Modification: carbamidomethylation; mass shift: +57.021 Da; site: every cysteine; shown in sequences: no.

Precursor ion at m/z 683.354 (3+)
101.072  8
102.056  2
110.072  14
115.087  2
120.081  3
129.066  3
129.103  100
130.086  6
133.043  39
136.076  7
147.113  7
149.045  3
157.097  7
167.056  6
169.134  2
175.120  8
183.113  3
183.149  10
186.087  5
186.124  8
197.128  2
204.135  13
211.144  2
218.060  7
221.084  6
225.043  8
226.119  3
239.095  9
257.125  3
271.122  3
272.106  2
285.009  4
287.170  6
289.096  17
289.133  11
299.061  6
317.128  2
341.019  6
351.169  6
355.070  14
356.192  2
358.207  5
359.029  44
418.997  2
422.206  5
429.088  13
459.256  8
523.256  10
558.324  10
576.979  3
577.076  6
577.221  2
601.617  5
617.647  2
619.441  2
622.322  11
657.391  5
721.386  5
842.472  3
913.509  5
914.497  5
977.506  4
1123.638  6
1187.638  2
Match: GVCGACKKPIAGQVVTAM[+15.9949]GK
Reliability: 0.99
Modified residues: oxidation on M18; Formula: C85H150N26O26S3; Intensity explained: 57%; Protein: Paxillin (PXN, P49023); Residues: 356-375; Measured neutral mass: 2047.040 Da
Annotation: 147.11 (y1), 204.14 (y2), 351.17 (y3), 422.21 (y4), 523.26 (y5), 622.32 (y6), 721.39 (y7), 977.51 (y10), 1187.64 (y12), 157.10 (b2), 317.13 (b3), 130.09 (y1-NH3), 186.12 (y2-H2O), 287.17 (y3-CH4SO), 358.21 (y4-CH4SO), 459.26 (y5-CH4SO), 558.32 (y6-CH4SO), 657.39 (y7-CH4SO), 842.47 (y9-CH4SO), 913.51 (y10-CH4SO), 129.10 (a2), 289.13 (a3), 257.13 (internal AGQ), 289.10 (internal CGA), 356.19 (internal AGQV), 101.07 (immonium Q), 133.04 (immonium C(cam))

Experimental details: Sample source (organism): Homo sapiens. Primary human peripheral blood mononuclear cells were activated inflammatorily, and some were further treated with dexamethasone to study proteome changes caused by inflammation and counter-regulation by the drug. This dataset holds the cytoplasmic protein fractions of stimulated cells from three donors, each measured in several parts with duplicate injections. Protease used: trypsin. Fragmentation by HCD.